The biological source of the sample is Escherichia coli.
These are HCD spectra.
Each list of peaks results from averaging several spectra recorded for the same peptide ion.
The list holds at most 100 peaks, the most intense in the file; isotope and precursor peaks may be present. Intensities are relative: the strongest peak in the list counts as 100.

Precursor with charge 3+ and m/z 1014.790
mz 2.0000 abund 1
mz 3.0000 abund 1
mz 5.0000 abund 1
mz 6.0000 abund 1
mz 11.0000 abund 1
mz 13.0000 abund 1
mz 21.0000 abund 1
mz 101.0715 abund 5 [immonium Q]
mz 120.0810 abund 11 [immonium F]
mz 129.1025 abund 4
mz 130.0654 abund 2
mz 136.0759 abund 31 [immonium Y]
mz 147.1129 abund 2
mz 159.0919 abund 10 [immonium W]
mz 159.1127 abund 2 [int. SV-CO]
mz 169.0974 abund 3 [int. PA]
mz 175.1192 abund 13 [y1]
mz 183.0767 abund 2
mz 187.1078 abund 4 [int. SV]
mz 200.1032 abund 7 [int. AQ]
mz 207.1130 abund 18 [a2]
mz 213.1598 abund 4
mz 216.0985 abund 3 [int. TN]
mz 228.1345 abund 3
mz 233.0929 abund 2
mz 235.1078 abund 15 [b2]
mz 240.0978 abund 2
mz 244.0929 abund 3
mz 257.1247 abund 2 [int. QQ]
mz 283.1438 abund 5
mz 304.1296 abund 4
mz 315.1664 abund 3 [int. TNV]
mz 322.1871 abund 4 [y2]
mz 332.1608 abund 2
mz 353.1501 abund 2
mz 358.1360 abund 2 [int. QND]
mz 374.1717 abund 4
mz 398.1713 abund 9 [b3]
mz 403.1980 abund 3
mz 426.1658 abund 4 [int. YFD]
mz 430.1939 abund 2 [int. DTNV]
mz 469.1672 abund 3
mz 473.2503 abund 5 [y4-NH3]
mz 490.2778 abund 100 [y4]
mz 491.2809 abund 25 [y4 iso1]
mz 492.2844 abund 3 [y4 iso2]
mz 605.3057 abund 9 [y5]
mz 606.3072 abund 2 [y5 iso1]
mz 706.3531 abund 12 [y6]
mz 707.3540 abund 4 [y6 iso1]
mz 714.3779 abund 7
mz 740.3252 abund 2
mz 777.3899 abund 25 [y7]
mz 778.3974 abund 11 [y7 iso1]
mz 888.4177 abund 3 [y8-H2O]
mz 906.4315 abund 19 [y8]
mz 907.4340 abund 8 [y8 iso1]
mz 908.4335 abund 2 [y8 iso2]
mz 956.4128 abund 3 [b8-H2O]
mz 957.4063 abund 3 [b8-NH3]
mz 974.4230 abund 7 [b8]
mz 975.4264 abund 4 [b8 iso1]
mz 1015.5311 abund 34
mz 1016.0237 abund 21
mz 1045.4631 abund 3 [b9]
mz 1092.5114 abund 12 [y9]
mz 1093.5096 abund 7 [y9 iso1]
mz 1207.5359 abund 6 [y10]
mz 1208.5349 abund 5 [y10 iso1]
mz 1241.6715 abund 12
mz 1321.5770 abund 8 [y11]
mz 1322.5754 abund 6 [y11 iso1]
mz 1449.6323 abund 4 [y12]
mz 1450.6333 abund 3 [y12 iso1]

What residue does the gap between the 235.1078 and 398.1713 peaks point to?
Measured gap 163.0635 versus residue mass 163.0633: a match to tyrosine (Y).

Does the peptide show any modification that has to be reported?
No, nothing to report.

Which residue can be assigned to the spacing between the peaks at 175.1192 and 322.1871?
Subtraction gives 147.0679, which matches the residue mass of phenylalanine (F) (147.0684).

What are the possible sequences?
SFYFDTNVAYSVAQQNDWEATDPAFR, probability 99%

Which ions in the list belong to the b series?
b2, b3, b8 and b9.

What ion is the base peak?
Ion y4 is the peak at m/z 490.2778: the last 4 residues (PAFR), charge 1+.

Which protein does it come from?
Maltoporin (lamB, P02943), residues 82 to 107.